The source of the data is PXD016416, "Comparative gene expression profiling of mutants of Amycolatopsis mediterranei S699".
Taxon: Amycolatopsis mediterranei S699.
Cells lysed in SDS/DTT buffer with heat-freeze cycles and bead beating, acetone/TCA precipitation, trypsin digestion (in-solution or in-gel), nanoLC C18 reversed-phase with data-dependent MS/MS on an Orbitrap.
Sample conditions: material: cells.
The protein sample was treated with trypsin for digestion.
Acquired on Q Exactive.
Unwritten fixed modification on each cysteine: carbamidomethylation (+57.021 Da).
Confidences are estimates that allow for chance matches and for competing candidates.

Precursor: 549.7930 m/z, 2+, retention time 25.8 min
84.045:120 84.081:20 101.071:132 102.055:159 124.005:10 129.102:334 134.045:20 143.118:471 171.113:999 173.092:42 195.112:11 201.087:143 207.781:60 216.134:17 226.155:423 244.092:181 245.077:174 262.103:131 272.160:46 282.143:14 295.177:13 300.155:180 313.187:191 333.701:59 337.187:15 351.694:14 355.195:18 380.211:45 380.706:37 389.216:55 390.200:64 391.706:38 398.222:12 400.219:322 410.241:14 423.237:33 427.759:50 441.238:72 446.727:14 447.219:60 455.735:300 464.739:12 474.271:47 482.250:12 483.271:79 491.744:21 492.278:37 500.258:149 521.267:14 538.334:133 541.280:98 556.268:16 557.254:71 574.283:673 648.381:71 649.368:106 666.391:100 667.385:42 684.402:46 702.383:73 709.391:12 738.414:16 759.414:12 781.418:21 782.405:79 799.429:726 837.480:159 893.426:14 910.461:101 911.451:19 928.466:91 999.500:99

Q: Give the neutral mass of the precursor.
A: 1097.571 Da, found by subtracting 1.00728 from the m/z and multiplying the difference by 2.

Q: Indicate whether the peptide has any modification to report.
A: No modification to report.

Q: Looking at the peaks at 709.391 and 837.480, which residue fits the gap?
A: It works out to 128.089, which fits lysine (K) (residue mass 128.095).

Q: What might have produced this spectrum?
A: VAEPKPSKQD, probability 99%

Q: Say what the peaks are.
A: {"84.045": "immonium E-18", "84.081": "immonium K-17", "101.071": "immonium Q", "102.055": "immonium E", "134.045": "y1", "143.118": "a2", "171.113": "b2", "173.092": "internal AE-28", "201.087": "internal AE", "216.134": "internal SK", "226.155": "internal PK", "244.092": "y2-18", "245.077": "y2-17", "262.103": "y2", "272.160": "a3", "282.143": "b3-18", "295.177": "internal KPS-18", "300.155": "b3", "313.187": "internal KPS", "351.694": "y6^2", "355.195": "b7^2", "390.200": "y3", "391.706": "y7-17^2", "400.219": "y7^2", "410.241": "b8-18^2", "455.735": "y8-18^2", "464.739": "y8^2", "474.271": "b9-18^2", "483.271": "b9^2", "491.744": "y9-17^2", "500.258": "y9^2", "538.334": "internal PKPSK", "541.280": "prec-17^2", "556.268": "y5-18", "557.254": "y5-17", "574.283": "y5", "666.391": "internal PKPSKQ", "702.383": "y6", "709.391": "b7", "781.418": "y7-18", "782.405": "y7-17", "799.429": "y7", "837.480": "b8", "910.461": "y8-18", "911.451": "y8-17", "928.466": "y8", "999.500": "y9"}